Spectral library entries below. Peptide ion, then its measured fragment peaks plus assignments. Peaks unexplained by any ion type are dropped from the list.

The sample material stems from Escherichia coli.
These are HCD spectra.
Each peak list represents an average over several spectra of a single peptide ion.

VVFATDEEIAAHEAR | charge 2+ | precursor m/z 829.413
{120.081, 72} imm. F
{171.149, 100} a2
{175.119, 32} y1
{199.144, 90} b2
{246.156, 19} y2
{318.181, 12} int VFA
{346.212, 49} b3
{375.199, 13} y3
{512.257, 34} y4
{583.293, 35} y5
{654.332, 66} y6
{767.414, 40} y7
{896.457, 19} y8
{1025.501, 21} y9
{1140.526, 55} y10
{1241.573, 73} y11
{1312.612, 34} y12
{1459.680, 21} y13
Probability correct: 0.99

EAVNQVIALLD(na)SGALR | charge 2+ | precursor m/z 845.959
{101.071, 3} imm. Q
{102.055, 3} a1
{112.087, 6} imm. R-NH3
{143.118, 6} int AV-CO
{157.108, 3} y1-H2O
{158.093, 9} y1-NH3
{171.113, 4} int AV
{173.092, 12} a2
{175.119, 81} y1
{183.077, 5} b2-H2O
{201.087, 26} b2
{214.119, 5} int VN
{216.098, 6} int SGA
{243.109, 8} int NQ
{271.177, 11} y2-NH3
{282.145, 4} b3-H2O
{288.203, 5} y2
{300.155, 6} b3
{329.182, 3} int SGAL
{342.212, 3} y3-NH3
{414.199, 4} b4
{416.261, 5} y4
{485.284, 5} y5-H2O
{486.268, 4} y5-NH3
{503.294, 100} y5
{524.247, 3} b5-H2O
{542.257, 5} b5
{687.870, 4} y13-NH3++
{696.386, 4} y13++
{736.361, 3} y7-NH3
{781.437, 19} y15++
{836.953, 20} precursor-H2O++
{837.452, 33} precursor-NH3++
{920.483, 9} y9-NH3
{1132.632, 6} y11-NH3
{1171.606, 3} b11-NH3
{1188.624, 46} b11
{1260.699, 4} y12-NH3
{1374.737, 5} y13-NH3
{1375.728, 10} a14
{1403.717, 5} b14
{1488.806, 16} a15
{1516.798, 4} b15
Probability correct: 0.99

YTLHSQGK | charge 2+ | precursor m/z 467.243
{101.071, 3} imm. Q
{101.108, 2} imm. K
{110.072, 38} imm. H
{129.102, 37} y1-H2O
{130.087, 12} y1-NH3
{136.076, 100} imm. Y
{147.113, 15} y1
{186.124, 5} y2-H2O
{187.108, 2} y2-NH3
{187.144, 15} int TL-CO
{197.129, 2} int TL-H2O
{204.135, 19} y2
{207.088, 2} int HS-H2O
{215.139, 3} int TL
{216.098, 4} int SQ
{223.156, 4} int LH-CO
{225.099, 9} int HS
{237.124, 30} a2
{247.108, 13} b2-H2O
{251.150, 11} int LH
{265.118, 12} b2
{269.641, 3} y5-H2O++
{273.120, 2} int SQG
{278.646, 19} y5++
{314.183, 5} y3-H2O
{315.166, 8} y3-NH3
{320.172, 2} int LHS-H2O
{326.182, 2} y6-H2O++
{332.194, 9} y3
{334.188, 2} int TLH-H2O
{335.147, 3} int HSQ-H2O
{335.188, 9} y6++
{338.182, 7} int LHS
{352.198, 7} int TLH
{353.157, 4} int HSQ
{360.193, 2} b3-H2O
{376.707, 2} y7-H2O++
{385.712, 8} y7++
{401.215, 2} y4-H2O
{402.200, 3} y4-NH3
{410.179, 4} int HSQG
{419.225, 37} y4
{439.230, 3} int TLHS
{487.267, 3} a4
{515.262, 2} b4
{538.274, 8} y5-H2O
{556.284, 33} y5
{602.295, 2} b5
{651.359, 2} y6-H2O
{669.369, 16} y6
{752.407, 2} y7-H2O
{753.398, 2} y7-H2O isotope
{770.417, 10} y7
Probability correct: 0.99